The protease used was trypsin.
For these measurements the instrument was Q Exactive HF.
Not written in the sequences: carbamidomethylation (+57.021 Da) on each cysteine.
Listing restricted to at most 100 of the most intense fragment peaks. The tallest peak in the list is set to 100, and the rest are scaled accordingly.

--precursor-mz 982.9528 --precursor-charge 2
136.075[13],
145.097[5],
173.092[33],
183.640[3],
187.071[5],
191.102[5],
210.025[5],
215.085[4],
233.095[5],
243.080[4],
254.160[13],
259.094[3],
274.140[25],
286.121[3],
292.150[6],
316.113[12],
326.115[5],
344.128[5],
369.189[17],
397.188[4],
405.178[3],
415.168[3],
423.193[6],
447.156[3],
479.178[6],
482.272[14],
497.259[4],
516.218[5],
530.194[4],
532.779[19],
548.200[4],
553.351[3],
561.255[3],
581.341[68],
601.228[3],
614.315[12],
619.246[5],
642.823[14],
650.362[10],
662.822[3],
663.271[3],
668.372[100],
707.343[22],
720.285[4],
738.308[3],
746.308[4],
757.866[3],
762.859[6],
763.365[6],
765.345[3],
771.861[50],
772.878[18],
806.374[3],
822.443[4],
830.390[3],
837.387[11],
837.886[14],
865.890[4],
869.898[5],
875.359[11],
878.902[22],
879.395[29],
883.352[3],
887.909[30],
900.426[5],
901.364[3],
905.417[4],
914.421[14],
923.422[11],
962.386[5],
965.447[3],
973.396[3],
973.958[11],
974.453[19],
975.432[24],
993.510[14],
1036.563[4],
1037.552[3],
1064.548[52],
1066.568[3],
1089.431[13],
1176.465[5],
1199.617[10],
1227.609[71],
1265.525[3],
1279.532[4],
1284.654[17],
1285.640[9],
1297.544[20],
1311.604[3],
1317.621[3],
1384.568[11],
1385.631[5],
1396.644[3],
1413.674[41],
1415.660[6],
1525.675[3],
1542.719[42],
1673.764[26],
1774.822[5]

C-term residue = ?
Threonine [T].

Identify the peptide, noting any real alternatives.
RPDIVSPGGNAYGEEMTAT (0.99)

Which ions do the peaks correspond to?
  136.075 imm(Y)
  173.092 y2-H2O+
  187.071 int(GE)
  191.102 y2+
  215.085 int(MT-H2O)
  233.095 int(MT)
  254.160 b2+
  259.094 int(EE)
  274.140 y3-H2O+
  292.150 y3+
  316.113 int(GEE)
  369.189 b3+
  405.178 y4-H2O+
  423.193 y4+
  447.156 int(GEEM)
  479.178 int(YGEE)
  482.272 b4+
  497.259 b10++
  532.779 b11++
  581.341 b5+
  614.315 b12++
  642.823 b13++
  650.362 b6-H2O+
  663.271 y6-H2O+
  668.372 b6+
  707.343 b14++
  720.285 y7-H2O+
  738.308 y7+
  762.859 b15-H2O++
  763.365 b15-H2O++ isotope
  771.861 b15++
  822.443 b8+
  837.387 b16++
  837.886 b16++ isotope
  878.902 b17-H2O++
  879.395 b17-NH3++
  883.352 y8-H2O+
  887.909 b17++
  901.364 y8+
  914.421 b18-H2O++
  923.422 b18++
  973.958 precursor-H2O++
  974.453 precursor-NH3++
  993.510 b10+
  1064.548 b11+
  1199.617 a12+
  1227.609 b12+
  1279.532 y13-H2O+
  1284.654 b13+
  1297.544 y13+
  1384.568 y14+
  1396.644 b14-NH3+
  1413.674 b14+
  1525.675 b15-NH3+
  1542.719 b15+
  1673.764 b16+
  1774.822 b17+